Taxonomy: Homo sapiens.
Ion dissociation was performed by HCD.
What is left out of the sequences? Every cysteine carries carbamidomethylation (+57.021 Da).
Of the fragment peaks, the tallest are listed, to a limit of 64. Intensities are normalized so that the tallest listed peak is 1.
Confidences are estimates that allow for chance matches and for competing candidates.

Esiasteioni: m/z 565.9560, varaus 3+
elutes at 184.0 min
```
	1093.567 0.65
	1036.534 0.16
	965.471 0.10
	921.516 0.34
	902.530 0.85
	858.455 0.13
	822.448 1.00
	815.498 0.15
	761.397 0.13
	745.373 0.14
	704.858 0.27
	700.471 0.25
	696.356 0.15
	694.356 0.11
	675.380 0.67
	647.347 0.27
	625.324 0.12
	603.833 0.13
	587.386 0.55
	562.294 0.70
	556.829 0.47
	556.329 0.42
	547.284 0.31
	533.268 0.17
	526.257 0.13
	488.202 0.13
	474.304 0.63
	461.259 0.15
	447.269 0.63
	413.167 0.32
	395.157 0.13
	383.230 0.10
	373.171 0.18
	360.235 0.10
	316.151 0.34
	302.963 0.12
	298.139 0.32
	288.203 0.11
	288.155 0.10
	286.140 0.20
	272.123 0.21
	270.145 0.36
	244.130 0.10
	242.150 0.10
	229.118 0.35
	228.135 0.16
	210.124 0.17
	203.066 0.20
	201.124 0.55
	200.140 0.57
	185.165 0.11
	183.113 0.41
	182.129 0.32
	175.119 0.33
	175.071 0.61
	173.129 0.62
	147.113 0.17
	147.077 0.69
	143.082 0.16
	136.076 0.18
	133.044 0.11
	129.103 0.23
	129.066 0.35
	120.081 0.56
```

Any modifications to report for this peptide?
No, none.

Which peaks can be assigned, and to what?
{"y(1) +K": 147.113, "y(3) +GR": 360.235, "y(4) +S": 447.269, "y(5) +D": 562.294, "y(6) +L": 675.380, "y(7) +F": 822.448, "y(8) +V": 921.516, "y(8)++": 461.259, "y(9) +D": 1036.534, "y(10) +G": 1093.567, "y(10)++": 547.284, "y(11)++ +L": 603.833, "y(12)++ +S": 647.347, "y(13)++ +D": 704.858, "y(14)++ +L": 761.397, "b(2) +SS": 175.071, "b(3) +L": 288.155, "y(1)-H2O": 129.103, "b(3)-H2O": 270.145, "a(2)": 147.077, "int. SL-CO": 173.129, "int. SL-H2O": 183.113, "int. SL": 201.124, "int. DS": 203.066, "int. LD": 229.118, "int. GDV": 272.123, "int. LGD": 286.140, "int. SLD-H2O": 298.139, "int. SLD": 316.151, "int. DSLG": 373.171, "Imm-F": 120.081}

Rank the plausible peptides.
#1 SSLDSLGDVFLDSGRK - secure, 99%